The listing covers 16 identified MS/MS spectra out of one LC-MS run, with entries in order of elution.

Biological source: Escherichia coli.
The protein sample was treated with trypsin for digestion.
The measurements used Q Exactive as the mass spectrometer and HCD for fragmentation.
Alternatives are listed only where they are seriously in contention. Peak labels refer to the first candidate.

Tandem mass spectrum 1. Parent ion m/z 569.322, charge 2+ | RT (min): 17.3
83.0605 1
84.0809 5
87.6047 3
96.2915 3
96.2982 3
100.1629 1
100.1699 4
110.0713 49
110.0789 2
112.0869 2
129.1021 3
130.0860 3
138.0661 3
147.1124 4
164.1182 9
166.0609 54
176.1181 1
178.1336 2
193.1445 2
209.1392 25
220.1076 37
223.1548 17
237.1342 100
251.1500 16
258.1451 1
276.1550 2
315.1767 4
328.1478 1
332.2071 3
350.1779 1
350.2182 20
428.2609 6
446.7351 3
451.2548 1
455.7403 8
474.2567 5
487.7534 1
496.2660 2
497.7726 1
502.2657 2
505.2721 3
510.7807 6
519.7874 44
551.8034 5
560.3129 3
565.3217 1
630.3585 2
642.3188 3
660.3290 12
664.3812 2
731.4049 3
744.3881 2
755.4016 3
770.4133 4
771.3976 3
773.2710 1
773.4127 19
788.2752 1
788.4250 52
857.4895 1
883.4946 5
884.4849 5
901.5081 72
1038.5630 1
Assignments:
- 147.1124: y1
- 276.1550: y2
- 474.2567: y4
- 630.3585: y5
- 731.4049: y6
- 788.4250: y7
- 901.5081: y8
- 451.2548: y8^2+
- 1038.5630: y9
- 519.7874: y9^2+
- 237.1342: b2
- 350.2182: b3
- 664.3812: b6
- 496.2660: b9^2+
- 129.1021: y1-H2O
- 130.0860: y1-NH3
- 258.1451: y2-H2O
- 770.4133: y7-H2O
- 771.3976: y7-NH3
- 883.4946: y8-H2O
- 884.4849: y8-NH3
- 510.7807: y9-H2O^2+
- 332.2071: b3-H2O
- 487.7534: b9-NH3^2+
- 209.1392: a2
- 560.3129: p-H2O^2+
- 223.1548: internal HL-CO
- 251.1500: internal HL
- 315.1767: internal GTR
- 328.1478: internal PTE
- 428.2609: internal LGTR
- 84.0809: K-NH3 immonium
- 110.0713: H immonium
- 112.0869: R-NH3 immonium
Plausible peptides:
1. VHLGTRPTEK, probability 0.99
Observed mass: 1136.629 Da

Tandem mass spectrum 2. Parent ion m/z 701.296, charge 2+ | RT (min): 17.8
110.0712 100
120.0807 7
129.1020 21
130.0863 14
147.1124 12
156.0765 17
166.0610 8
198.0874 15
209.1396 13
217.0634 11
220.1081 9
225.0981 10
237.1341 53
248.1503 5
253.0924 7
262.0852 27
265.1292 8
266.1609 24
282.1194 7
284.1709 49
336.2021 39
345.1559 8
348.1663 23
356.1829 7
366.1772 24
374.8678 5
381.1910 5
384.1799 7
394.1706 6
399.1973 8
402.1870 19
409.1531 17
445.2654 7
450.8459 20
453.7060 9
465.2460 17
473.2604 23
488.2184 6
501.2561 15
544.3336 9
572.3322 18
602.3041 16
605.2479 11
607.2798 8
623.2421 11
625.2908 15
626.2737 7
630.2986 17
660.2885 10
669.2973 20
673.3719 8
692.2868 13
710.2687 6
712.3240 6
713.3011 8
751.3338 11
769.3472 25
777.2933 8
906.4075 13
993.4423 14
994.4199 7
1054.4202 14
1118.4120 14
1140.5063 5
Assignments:
- 147.1124: y1
- 284.1709: y2
- 399.1973: y3
- 625.2908: y5
- 712.3240: y6
- 769.3472: y7
- 906.4075: y8
- 453.7060: y8^2+
- 993.4423: y9
- 1140.5063: y10
- 262.0852: b2
- 409.1531: b3
- 777.2933: b7
- 1118.4120: b10
- 129.1020: y1-H2O
- 130.0863: y1-NH3
- 266.1609: y2-H2O
- 381.1910: y3-H2O
- 607.2798: y5-H2O
- 751.3338: y7-H2O
- 488.2184: y9-H2O^2+
- 198.0874: b2-CH4SO
- 345.1559: b3-CH4SO
- 713.3011: b7-CH4SO
- 1054.4202: b10-CH4SO
- 669.2973: p-CH4SO^2+
- 692.2868: p-H2O^2+
- 282.1194: internal SHG
- 110.0712: H immonium
- 120.0807: F immonium
Plausible peptides:
1. M(+15.99)NFSHGSPEDHK, probability 0.99
Observed mass: 1400.577 Da

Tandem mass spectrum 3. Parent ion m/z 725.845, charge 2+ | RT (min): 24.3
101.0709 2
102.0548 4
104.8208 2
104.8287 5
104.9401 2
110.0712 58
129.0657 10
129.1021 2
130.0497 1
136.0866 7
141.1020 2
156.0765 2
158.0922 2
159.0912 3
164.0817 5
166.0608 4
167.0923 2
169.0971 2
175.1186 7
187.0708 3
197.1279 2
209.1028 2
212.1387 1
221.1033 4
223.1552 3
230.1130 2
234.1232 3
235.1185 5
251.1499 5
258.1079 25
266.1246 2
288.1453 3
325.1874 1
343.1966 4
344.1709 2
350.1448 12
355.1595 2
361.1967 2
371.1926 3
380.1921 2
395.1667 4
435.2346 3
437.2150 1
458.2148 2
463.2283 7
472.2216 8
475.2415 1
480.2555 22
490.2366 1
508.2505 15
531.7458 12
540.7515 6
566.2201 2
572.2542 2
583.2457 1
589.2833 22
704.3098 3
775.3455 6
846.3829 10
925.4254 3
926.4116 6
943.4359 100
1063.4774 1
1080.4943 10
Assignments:
- 175.1186: y1
- 361.1967: y2
- 475.2415: y3
- 589.2833: y4
- 704.3098: y5
- 775.3455: y6
- 846.3829: y7
- 943.4359: y8
- 472.2216: y8^2+
- 1080.4943: y9
- 540.7515: y9^2+
- 129.0657: b2
- 258.1079: b3
- 371.1926: b4
- 508.2505: b5
- 158.0922: y1-NH3
- 344.1709: y2-NH3
- 458.2148: y3-NH3
- 572.2542: y4-NH3
- 925.4254: y8-H2O
- 926.4116: y8-NH3
- 1063.4774: y9-NH3
- 531.7458: y9-H2O^2+
- 490.2366: b5-H2O
- 101.0709: a2
- 230.1130: a3
- 343.1966: a4
- 480.2555: a5
- 141.1020: internal PA-CO
- 169.0971: internal PA
- 187.0708: internal GE
- 223.1552: internal IH-CO
- 235.1185: internal HP
- 251.1499: internal IH
- 355.1595: internal PAAD
- 380.1921: internal EIH
- 437.2150: internal GEIH
- 583.2457: internal PAADNN
- 102.0548: E immonium
- 110.0712: H immonium
- 159.0912: W immonium
Plausible peptides:
1. AGEIHPAADNNWR, probability 0.99
Observed mass: 1449.675 Da

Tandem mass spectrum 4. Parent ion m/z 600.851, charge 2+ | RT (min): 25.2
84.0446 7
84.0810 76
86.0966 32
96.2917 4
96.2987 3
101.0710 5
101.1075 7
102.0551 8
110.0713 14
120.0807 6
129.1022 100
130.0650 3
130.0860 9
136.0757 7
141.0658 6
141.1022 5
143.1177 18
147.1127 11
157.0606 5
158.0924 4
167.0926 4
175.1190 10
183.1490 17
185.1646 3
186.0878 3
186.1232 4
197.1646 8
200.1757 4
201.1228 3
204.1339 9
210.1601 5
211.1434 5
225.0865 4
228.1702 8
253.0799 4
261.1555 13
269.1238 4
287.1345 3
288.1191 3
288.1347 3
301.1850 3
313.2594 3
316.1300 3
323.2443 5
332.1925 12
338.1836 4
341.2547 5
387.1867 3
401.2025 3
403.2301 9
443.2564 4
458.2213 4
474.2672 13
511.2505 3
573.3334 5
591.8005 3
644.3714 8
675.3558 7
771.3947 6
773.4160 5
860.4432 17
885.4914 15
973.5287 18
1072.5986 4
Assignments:
- 147.1127: y1
- 204.1339: y2
- 261.1555: y3
- 332.1925: y4
- 403.2301: y5
- 474.2672: y6
- 573.3334: y7
- 644.3714: y8
- 773.4160: y9
- 860.4432: y10
- 973.5287: y11
- 1072.5986: y12
- 228.1702: b2
- 341.2547: b3
- 129.1022: y1-H2O
- 130.0860: y1-NH3
- 186.1232: y2-H2O
- 210.1601: b2-H2O
- 211.1434: b2-NH3
- 323.2443: b3-H2O
- 101.1075: a1
- 200.1757: a2
- 313.2594: a3
- 186.0878: internal AGG
- 288.1191: internal SEA
- 387.1867: internal SEAV
- 401.2025: internal ISEA
- 84.0446: E-H2O immonium
- 84.0810: K-NH3 immonium
- 86.0966: L/I immonium
- 102.0551: E immonium
Plausible peptides:
1. KVISEAVAAAGGK, probability 0.99
Observed mass: 1199.687 Da

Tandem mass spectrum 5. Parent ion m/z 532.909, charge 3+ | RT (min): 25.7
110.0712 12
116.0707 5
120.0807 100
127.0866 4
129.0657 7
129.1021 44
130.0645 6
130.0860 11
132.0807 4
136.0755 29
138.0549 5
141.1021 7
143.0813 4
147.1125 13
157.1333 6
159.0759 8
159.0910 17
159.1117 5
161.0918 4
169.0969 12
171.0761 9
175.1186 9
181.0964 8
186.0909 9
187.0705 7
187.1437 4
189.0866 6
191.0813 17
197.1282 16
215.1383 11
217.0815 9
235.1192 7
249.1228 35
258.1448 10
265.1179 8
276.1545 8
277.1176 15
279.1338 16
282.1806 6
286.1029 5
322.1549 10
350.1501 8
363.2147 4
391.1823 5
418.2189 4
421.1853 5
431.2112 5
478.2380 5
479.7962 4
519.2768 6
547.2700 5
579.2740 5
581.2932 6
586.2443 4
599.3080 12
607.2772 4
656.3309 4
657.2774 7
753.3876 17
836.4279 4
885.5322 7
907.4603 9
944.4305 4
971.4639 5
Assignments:
- 147.1125: y1
- 276.1545: y2
- 391.1823: y3
- 519.2768: y4
- 656.3309: y5
- 753.3876: y6
- 971.4639: y8
- 579.2740: y9^2+
- 277.1176: b2
- 129.1021: y1-H2O
- 130.0860: y1-NH3
- 258.1448: y2-H2O
- 836.4279: y7-CH4SO
- 907.4603: y8-CH4SO
- 547.2700: y9-CH4SO^2+
- 249.1228: a2
- 235.1192: internal PH
- 322.1549: internal YW-CO
- 350.1501: internal YW
- 363.2147: internal PHK
- 421.1853: internal YWA
- 478.2380: internal PHKD
- 110.0712: H immonium
- 120.0807: F immonium
- 136.0755: Y immonium
- 159.0910: W immonium
Plausible peptides:
1. FEYWAM(+15.99)PHKDEK, probability 0.99
Observed mass: 1595.705 Da

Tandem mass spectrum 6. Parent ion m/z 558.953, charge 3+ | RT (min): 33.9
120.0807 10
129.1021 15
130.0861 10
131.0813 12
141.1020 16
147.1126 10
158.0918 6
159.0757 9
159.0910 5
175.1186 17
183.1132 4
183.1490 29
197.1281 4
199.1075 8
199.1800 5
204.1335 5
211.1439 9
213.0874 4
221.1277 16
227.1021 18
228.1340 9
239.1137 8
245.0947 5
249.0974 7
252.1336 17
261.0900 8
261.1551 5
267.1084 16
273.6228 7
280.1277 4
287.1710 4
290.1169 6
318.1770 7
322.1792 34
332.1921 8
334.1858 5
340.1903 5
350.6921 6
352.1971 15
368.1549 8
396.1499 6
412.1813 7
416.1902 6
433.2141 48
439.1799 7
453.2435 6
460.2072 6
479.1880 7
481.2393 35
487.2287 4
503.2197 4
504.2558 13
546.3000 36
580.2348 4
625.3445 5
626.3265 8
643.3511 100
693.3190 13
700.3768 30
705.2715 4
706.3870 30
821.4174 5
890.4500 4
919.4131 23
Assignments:
- 175.1186: y1
- 433.2141: y4
- 546.3000: y5
- 643.3511: y6
- 322.1792: y6^2+
- 352.1971: b3
- 481.2393: b4
- 693.3190: b6
- 919.4131: b8
- 460.2072: b8^2+
- 158.0918: y1-NH3
- 416.1902: y4-NH3
- 625.3445: y6-H2O
- 626.3265: y6-NH3
- 197.1281: b2-H2O
- 334.1858: b3-H2O
- 453.2435: a4
- 183.1490: internal IP-CO
- 199.1075: internal EP-CO
- 211.1439: internal IP
- 213.0874: internal PD
- 227.1021: internal EP
- 239.1137: internal TH
- 249.0974: internal HE-H2O
- 267.1084: internal HE
- 368.1549: internal THE
- 439.1799: internal EPDP
- 479.1880: internal HEPD
Plausible peptides:
1. ITHEPDPEIPLGSNR, probability 0.99
Observed mass: 1673.837 Da

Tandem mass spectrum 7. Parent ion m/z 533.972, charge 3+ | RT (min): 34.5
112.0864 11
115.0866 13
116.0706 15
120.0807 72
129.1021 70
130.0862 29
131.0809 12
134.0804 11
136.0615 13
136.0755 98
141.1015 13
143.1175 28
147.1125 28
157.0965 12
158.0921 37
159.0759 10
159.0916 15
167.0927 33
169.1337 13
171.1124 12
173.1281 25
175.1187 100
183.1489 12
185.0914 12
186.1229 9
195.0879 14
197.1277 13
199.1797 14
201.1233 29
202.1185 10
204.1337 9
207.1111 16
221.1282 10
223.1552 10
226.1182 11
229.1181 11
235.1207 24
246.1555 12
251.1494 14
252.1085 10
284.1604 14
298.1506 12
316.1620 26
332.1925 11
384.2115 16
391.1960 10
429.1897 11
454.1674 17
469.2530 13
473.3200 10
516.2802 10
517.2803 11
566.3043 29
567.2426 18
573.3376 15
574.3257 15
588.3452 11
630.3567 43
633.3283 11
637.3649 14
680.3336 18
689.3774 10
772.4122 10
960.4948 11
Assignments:
- 147.1125: y1
- 332.1925: y3
- 469.2530: y4
- 566.3043: y5
- 637.3649: b5
- 129.1021: y1-H2O
- 130.0862: y1-NH3
- 201.1233: y2-NH3
- 120.0807: F immonium
- 136.0755: Y immonium
Plausible peptides:
1. KFYVVVNIAPHNAK, probability 0.90
Observed mass: 1598.894 Da

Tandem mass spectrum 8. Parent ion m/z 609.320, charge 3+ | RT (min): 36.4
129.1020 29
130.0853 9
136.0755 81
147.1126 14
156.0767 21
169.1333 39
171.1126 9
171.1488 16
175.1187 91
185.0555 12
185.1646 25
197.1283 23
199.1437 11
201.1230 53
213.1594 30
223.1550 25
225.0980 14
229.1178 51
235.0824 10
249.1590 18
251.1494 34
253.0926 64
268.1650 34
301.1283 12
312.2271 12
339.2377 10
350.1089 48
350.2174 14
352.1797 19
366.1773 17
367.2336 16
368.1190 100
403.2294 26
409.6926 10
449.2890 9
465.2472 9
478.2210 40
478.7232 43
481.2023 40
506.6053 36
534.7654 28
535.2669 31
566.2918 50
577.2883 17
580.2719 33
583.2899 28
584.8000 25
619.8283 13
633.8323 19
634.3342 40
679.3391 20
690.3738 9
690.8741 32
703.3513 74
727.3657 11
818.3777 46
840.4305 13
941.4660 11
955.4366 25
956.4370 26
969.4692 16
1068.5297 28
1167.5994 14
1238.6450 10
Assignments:
- 147.1126: y1
- 840.4305: y8
- 969.4692: y9
- 1068.5297: y10
- 534.7654: y10^2+
- 1167.5994: y11
- 1238.6450: y12
- 619.8283: y12^2+
- 229.1178: b2
- 129.1020: y1-H2O
- 130.0853: y1-NH3
- 201.1230: a2
- 136.0755: Y immonium
- 535.2669: y10^2+ iso1
Plausible peptides:
1. VEYPVAVVEGHNNATVK, probability 0.90
Observed mass: 1824.938 Da

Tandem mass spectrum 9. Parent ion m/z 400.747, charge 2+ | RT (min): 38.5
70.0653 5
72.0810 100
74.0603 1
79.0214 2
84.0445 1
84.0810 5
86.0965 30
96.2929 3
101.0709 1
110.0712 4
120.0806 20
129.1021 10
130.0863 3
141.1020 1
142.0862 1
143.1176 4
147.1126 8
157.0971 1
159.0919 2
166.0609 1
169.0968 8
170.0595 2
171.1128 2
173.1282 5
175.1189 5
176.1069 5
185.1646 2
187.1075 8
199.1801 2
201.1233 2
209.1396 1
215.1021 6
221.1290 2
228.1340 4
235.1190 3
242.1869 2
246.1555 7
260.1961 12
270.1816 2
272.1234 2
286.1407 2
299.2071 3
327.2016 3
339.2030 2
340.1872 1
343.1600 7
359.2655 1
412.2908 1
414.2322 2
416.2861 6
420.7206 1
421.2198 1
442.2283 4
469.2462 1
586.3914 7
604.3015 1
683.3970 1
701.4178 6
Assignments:
- 147.1126: y1
- 260.1961: y2
- 359.2655: y3
- 416.2861: y4
- 586.3914: y6
- 701.4178: y7
- 215.1021: b2
- 272.1234: b3
- 442.2283: b5
- 129.1021: y1-H2O
- 130.0863: y1-NH3
- 242.1869: y2-H2O
- 187.1075: a2
- 414.2322: a5
- 143.1176: internal GL-CO
- 157.0971: internal GV
- 171.1128: internal GL
- 228.1340: internal GLG
- 270.1816: internal LGV
- 286.1407: internal DGL
- 327.2016: internal GLGV
- 343.1600: internal DGLG
- 72.0810: V immonium
- 84.0810: K-NH3 immonium
- 86.0965: L/I immonium
Plausible peptides:
1. VDGLGVLK, probability 0.99
Observed mass: 799.479 Da

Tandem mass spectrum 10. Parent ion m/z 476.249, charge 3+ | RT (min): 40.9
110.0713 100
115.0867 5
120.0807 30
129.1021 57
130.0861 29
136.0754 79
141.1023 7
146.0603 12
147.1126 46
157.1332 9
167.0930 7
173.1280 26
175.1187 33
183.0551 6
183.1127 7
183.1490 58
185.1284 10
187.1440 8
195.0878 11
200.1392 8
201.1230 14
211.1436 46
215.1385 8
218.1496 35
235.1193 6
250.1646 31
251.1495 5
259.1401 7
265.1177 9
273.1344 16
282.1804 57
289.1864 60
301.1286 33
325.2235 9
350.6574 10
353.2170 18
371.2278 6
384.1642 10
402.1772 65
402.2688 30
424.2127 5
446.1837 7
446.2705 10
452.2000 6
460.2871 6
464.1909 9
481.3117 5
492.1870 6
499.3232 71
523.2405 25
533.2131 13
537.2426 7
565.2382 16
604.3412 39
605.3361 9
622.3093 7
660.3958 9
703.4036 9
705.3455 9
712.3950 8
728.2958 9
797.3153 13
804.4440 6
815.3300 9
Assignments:
- 147.1126: y1
- 218.1496: y2
- 289.1864: y3
- 402.2688: y4
- 499.3232: y5
- 250.1646: y5^2+
- 265.1177: b2
- 402.1772: b3
- 565.2382: b4
- 728.2958: b5
- 815.3300: b6
- 129.1021: y1-H2O
- 130.0861: y1-NH3
- 200.1392: y2-H2O
- 201.1230: y2-NH3
- 384.1642: b3-H2O
- 797.3153: b6-H2O
- 537.2426: a4
- 157.1332: internal LA-CO
- 183.1490: internal LP-CO
- 185.1284: internal LA
- 211.1436: internal LP
- 273.1344: internal YH-CO
- 282.1804: internal PLA
- 301.1286: internal YH
- 353.2170: internal PLAA
- 464.1909: internal YHY
- 110.0713: H immonium
- 136.0754: Y immonium
Plausible peptides:
1. TYHYYSLPLAAK, probability 0.99
Observed mass: 1425.725 Da

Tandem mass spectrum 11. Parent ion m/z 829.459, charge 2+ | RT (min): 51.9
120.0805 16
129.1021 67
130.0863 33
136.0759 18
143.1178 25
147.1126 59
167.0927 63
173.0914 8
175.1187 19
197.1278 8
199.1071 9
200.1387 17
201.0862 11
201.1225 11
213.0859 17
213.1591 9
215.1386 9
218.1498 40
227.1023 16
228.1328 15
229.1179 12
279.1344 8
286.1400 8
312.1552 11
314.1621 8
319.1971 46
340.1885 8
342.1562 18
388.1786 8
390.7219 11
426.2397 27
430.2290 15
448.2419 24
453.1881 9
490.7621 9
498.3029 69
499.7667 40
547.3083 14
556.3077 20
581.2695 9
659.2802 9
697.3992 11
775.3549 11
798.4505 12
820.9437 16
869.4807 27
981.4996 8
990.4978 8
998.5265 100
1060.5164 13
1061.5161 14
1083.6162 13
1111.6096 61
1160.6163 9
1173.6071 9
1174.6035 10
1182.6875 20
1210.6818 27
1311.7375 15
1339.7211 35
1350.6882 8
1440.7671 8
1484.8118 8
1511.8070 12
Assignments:
- 147.1126: y1
- 448.2419: y4
- 1160.6163: y11
- 213.1591: b2
- 498.3029: b4
- 869.4807: b8
- 1210.6818: b11
- 1511.8070: b14
- 129.1021: y1-H2O
- 130.0863: y1-NH3
- 430.2290: y4-H2O
- 426.2397: b8-H2O^2+
- 1182.6875: a11
- 820.9437: p-NH3^2+
- 286.1400: internal AVD
Plausible peptides:
1. VLERSNAVDLIVSDK, probability 0.90
Observed mass: 1656.903 Da

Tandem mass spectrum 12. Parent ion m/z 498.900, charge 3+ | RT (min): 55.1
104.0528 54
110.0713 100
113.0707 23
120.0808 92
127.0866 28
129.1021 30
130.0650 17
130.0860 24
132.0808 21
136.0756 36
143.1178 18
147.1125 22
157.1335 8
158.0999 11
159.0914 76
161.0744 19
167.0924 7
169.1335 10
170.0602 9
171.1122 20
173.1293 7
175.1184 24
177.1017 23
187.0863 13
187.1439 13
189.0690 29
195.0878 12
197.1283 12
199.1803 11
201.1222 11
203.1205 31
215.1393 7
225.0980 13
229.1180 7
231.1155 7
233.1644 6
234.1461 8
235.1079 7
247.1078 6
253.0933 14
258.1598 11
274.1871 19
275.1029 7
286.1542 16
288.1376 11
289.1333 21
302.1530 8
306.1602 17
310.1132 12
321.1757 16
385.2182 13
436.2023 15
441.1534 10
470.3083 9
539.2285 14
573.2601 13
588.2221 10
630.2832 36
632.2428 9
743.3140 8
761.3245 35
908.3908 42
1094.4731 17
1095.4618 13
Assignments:
- 147.1125: y1
- 234.1461: y2
- 321.1757: y3
- 436.2023: y4
- 573.2601: y5
- 630.2832: y6
- 761.3245: y7
- 908.3908: y8
- 1094.4731: y9
- 171.1122: b2
- 302.1530: b3
- 129.1021: y1-H2O
- 130.0860: y1-NH3
- 743.3140: y7-H2O
- 539.2285: y9-NH3^2+
- 143.1178: a2
- 161.0744: internal GM-CO
- 167.0924: internal GH-CO
- 189.0690: internal GM
- 195.0878: internal GH
- 203.1205: internal MV-CO
- 225.0980: internal HD-CO
- 231.1155: internal MV
- 253.0933: internal HD
- 258.1598: internal VW-CO
- 286.1542: internal VW
- 288.1376: internal GMV
- 310.1132: internal GHD
- 441.1534: internal MGHD
- 104.0528: M immonium
- 110.0713: H immonium
- 120.0808: F immonium
- 159.0914: W immonium
Plausible peptides:
1. LGMVWFMGHDSSK, probability 0.99
Observed mass: 1493.678 Da

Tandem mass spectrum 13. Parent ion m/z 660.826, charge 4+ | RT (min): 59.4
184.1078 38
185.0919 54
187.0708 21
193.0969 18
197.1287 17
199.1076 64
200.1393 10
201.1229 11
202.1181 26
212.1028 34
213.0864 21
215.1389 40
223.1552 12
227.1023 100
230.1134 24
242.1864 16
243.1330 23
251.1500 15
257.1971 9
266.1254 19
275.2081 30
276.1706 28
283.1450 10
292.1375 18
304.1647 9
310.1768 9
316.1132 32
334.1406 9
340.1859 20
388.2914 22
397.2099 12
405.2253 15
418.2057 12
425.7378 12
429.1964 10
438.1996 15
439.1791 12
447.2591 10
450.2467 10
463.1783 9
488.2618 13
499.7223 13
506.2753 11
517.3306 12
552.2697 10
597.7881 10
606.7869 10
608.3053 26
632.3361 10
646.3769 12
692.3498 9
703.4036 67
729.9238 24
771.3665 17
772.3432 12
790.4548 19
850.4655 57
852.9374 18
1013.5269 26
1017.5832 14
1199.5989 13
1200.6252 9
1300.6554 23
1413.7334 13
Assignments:
- 275.2081: y2
- 388.2914: y3
- 517.3306: y4
- 646.3769: y5
- 703.4036: y6
- 850.4655: y7
- 425.7378: y7^2+
- 1013.5269: y8
- 1199.5989: y9
- 1300.6554: y10
- 1413.7334: y11
- 852.9374: y14^2+
- 230.1134: b2
- 257.1971: y2-H2O
- 212.1028: b2-H2O
- 213.0864: b2-NH3
- 438.1996: b4-H2O
- 439.1791: b4-NH3
- 552.2697: b5-NH3
- 608.3053: b6-H2O
- 771.3665: b7-H2O
- 772.3432: b7-NH3
- 202.1181: a2
- 292.1375: internal PGH
- 316.1132: internal GEE
- 334.1406: internal FGE
- 340.1859: internal PEI
- 397.2099: internal PEIG
- 405.2253: internal PGHL
- 429.1964: internal GEEL
- 463.1783: internal FGEE
- 506.2753: internal PGHLT
- 692.3498: internal PGHLTW
Plausible peptides:
1. QTPEIGYM(+15.99)PGHLTWYFGEELKK, probability 0.99
Observed mass: 2639.275 Da

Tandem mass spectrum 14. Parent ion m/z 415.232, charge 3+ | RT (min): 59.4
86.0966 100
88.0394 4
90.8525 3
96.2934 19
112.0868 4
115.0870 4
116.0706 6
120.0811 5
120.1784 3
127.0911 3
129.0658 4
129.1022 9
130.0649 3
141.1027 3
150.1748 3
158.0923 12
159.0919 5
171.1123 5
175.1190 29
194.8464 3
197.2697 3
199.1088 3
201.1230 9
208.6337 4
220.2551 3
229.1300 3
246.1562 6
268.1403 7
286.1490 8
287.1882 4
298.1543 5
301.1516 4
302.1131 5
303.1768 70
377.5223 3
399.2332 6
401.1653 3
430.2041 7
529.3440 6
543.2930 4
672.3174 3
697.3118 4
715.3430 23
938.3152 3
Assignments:
- 175.1190: y1
- 246.1562: y2
- 303.1768: y3
- 208.6337: y4^2+
- 529.3440: y5
- 158.0923: b2^2+
- 430.2041: b3
- 543.2930: b4
- 715.3430: b6
- 229.1300: y2-NH3
- 286.1490: y3-NH3
- 399.2332: y4-NH3
- 298.1543: b2-NH3
- 287.1882: a2
- 129.0658: internal GA
- 171.1123: internal LG
- 302.1131: internal WD
- 401.1653: internal DLGD
- 86.0966: L/I immonium
- 88.0394: D immonium
- 112.0868: R-NH3 immonium
- 159.0919: W immonium
Plausible peptides:
1. KWDLGDIIGAR, probability 0.99
Observed mass: 1242.674 Da

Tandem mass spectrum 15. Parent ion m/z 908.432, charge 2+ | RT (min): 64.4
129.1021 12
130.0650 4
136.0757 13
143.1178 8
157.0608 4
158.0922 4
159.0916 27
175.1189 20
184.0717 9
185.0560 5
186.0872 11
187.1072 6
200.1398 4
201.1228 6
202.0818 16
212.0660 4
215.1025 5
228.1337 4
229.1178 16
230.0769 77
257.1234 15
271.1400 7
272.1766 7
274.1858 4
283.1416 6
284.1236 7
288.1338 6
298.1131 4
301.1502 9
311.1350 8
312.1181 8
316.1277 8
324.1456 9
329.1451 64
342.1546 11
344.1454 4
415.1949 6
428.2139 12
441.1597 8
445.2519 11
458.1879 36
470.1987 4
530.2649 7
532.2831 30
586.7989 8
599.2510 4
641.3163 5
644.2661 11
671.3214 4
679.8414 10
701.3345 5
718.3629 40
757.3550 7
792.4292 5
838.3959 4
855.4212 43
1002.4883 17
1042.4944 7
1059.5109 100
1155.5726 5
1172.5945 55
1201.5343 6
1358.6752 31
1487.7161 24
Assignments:
- 175.1189: y1
- 274.1858: y2
- 445.2519: y4
- 532.2831: y5
- 718.3629: y6
- 855.4212: y7
- 428.2139: y7^2+
- 1002.4883: y8
- 1059.5109: y9
- 1172.5945: y10
- 586.7989: y10^2+
- 1358.6752: y11
- 679.8414: y11^2+
- 1487.7161: y12
- 230.0769: b2
- 329.1451: b3
- 458.1879: b4
- 644.2661: b5
- 757.3550: b6
- 158.0922: y1-NH3
- 701.3345: y6-NH3
- 838.3959: y7-NH3
- 1155.5726: y10-NH3
- 671.3214: y11-NH3^2+
- 212.0660: b2-H2O
- 311.1350: b3-H2O
- 312.1181: b3-NH3
- 441.1597: b4-NH3
- 202.0818: a2
- 301.1502: a3
- 187.1072: internal DV-CO
- 201.1228: internal VE-CO
- 215.1025: internal DV
- 229.1178: internal VE
- 271.1400: internal GNV
- 288.1338: internal EW-CO
- 316.1277: internal EW
- 324.1456: internal HW
- 342.1546: internal GFH
- 344.1454: internal DVE
- 415.1949: internal VEW
- 159.0916: W immonium
Plausible peptides:
1. NDVEWLGFHWSGNVR, probability 0.99
Observed mass: 1814.849 Da

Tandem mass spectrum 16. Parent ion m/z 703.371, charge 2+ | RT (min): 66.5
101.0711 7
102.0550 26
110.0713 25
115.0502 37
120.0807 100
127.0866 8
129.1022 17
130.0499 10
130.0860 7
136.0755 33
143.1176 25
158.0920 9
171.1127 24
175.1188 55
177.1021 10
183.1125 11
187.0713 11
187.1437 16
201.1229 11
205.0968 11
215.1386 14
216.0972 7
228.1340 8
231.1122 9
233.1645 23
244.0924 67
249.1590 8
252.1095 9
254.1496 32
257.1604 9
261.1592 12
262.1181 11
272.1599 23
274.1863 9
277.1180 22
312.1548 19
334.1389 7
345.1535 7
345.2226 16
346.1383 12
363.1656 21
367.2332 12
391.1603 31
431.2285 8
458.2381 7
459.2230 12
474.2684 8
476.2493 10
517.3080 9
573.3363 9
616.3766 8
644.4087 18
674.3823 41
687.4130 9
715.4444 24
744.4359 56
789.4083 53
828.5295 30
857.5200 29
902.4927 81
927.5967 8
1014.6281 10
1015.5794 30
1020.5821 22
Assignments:
- 175.1188: y1
- 274.1863: y2
- 345.2226: y3
- 474.2684: y4
- 573.3363: y5
- 674.3823: y6
- 789.4083: y7
- 902.4927: y8
- 1015.5794: y9
- 115.0502: b2
- 244.0924: b3
- 391.1603: b4
- 158.0920: y1-NH3
- 257.1604: y2-NH3
- 216.0972: a3
- 363.1656: a4
- 183.1125: internal TV-H2O
- 187.0713: internal GE
- 201.1229: internal TV
- 233.1645: internal FI-CO
- 261.1592: internal FI
- 277.1180: internal EF
- 334.1389: internal GEF
- 102.0550: E immonium
- 120.0807: F immonium
Plausible peptides:
1. GGEFIIDTVEAVR, probability 0.99
Observed mass: 1404.727 Da
Looks chimeric with: AVTLYLGAVAATVR, charge 2, m/z 702.92; its peaks: b2 171.1127, b3 272.1599, y5 517.3080, y6 616.3766, y7 687.4130, y8 744.4359, y9 857.5200, y10 1020.5821